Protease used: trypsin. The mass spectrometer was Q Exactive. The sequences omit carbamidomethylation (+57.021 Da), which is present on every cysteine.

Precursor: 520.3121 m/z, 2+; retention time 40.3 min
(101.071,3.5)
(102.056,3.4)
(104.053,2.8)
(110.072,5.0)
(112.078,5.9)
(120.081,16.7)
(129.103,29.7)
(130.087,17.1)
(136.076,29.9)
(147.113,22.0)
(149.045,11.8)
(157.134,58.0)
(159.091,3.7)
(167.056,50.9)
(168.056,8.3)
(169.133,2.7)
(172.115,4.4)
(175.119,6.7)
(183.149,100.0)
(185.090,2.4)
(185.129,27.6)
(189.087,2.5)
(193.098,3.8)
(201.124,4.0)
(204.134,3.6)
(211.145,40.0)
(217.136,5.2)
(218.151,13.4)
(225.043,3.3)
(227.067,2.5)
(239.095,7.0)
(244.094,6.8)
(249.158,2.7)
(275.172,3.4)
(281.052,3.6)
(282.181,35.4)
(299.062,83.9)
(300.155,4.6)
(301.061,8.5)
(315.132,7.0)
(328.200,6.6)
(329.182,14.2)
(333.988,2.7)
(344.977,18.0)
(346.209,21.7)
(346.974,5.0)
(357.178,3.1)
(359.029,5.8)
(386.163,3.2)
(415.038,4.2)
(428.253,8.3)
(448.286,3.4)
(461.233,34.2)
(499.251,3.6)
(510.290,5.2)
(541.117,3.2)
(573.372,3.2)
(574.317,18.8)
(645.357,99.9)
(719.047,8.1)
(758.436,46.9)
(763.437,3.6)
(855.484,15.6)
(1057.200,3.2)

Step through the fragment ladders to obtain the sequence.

Charge 2+ and m/z 520.3121 put the neutral mass of the precursor at 1038.610 Da.

y ladder from the C-terminus, baseline water + proton = 19.018:
y1 147.113: +128.095 = K
y2 218.151: +71.038 = A
y3 346.209: +128.058 = Q
y4 461.233: +115.024 = D
y5 574.317: +113.084 = L/I
y6 645.357: +71.040 = A
y7 758.436: +113.079 = L/I
y8 855.484: +97.048 = P
Taking the last y ion from MH+ leaves 184.13 = a gap that could be A + L/I

Stepping through the b ions from the N-terminus, beginning from a proton (1.007):
b2 185.129: +184.122 = a gap that could be A + L/I
b3 282.181: +97.052 = P

These singly charged ions give only part of the sequence: [184.122]PLALDQAK. I and L are not distinguished.

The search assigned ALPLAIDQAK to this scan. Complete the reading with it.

184.122 = AL (calculated 184.121)
Whole peptide: calculated 1038.607 Da, measured 1038.610.

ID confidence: 0.99
Fragment annotation:
147.113: y1
218.151: y2
346.209: y3
461.233: y4
574.317: y5
645.357: y6
758.436: y7
855.484: y8
428.253: y8(2+)
185.129: b2
282.181: b3
129.103: y1-18
130.087: y1-17
201.124: y2-17
328.200: y3-18
329.182: y3-17
448.286: b5-18
157.134: a2
183.149: int(LP-28)
211.145: int(LP)
244.094: int(DQ)
300.155: int(AID)
315.132: int(DQA)
357.178: int(IDQ)
510.290: int(PLAID)
101.071: immonium Q